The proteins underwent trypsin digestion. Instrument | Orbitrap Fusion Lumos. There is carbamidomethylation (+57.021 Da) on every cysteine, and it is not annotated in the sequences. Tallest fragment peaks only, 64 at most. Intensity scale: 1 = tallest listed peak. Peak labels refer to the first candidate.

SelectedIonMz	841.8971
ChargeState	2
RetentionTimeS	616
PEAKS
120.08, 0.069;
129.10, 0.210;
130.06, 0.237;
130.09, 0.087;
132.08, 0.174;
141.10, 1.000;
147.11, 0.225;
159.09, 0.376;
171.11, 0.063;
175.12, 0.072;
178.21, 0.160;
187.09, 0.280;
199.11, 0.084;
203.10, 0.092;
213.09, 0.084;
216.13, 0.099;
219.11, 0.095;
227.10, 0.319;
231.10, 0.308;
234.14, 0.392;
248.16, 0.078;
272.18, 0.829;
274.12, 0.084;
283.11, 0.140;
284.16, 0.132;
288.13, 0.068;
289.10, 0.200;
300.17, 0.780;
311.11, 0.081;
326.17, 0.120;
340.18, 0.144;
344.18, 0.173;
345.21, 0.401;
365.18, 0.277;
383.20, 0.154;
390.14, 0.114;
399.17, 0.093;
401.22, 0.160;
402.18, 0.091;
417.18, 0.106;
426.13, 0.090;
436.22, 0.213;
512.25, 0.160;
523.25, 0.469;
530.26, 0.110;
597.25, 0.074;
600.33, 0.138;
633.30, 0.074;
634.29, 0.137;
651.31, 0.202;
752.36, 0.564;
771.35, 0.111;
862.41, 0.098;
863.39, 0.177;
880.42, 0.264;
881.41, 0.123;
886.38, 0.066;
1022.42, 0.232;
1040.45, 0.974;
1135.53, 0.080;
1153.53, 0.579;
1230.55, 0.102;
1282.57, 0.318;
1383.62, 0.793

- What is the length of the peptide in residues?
  A total of 14 residues.

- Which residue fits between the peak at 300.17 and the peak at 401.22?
  gap=101.05; residue=threonine (T); residue mass=101.05

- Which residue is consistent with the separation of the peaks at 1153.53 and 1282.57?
  Gap 129.04: glutamate (E), residue mass 129.04.

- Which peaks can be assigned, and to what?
  147.11	y1
234.14	y2
365.18	y3
436.22	y4
523.25	y5
651.31	y6
752.36	y7
880.42	y8
1040.45	y9
1153.53	y10
1282.57	y11
1383.62	y12
300.17	b2
401.22	b3
530.26	b4
129.10	y1-H2O
130.09	y1-NH3
216.13	y2-H2O
633.30	y6-H2O
634.29	y6-NH3
862.41	y8-H2O
863.39	y8-NH3
1135.53	y10-H2O
383.20	b3-H2O
512.25	b4-H2O
272.18	a2
203.10	internal TE-CO
213.09	internal TE-H2O
231.10	internal TE
274.12	internal LC
288.13	internal WT
289.10	internal CQ
326.17	internal TEL-H2O
344.18	internal TEL
390.14	internal CQT
399.17	internal WTE-H2O
402.18	internal LCQ
417.18	internal WTE
159.09	imm(W)

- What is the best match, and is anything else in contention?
  LWTELCQTQSAMSK (very strong, 99%)

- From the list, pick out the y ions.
  y1, y2, y3, y4, y5, y6, y7, y8, y9, y10, y11 and y12.

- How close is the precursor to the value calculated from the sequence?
  m/z (calc) = 841.8975; error = -0.4 ppm.

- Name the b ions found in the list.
  b2, b3 and b4.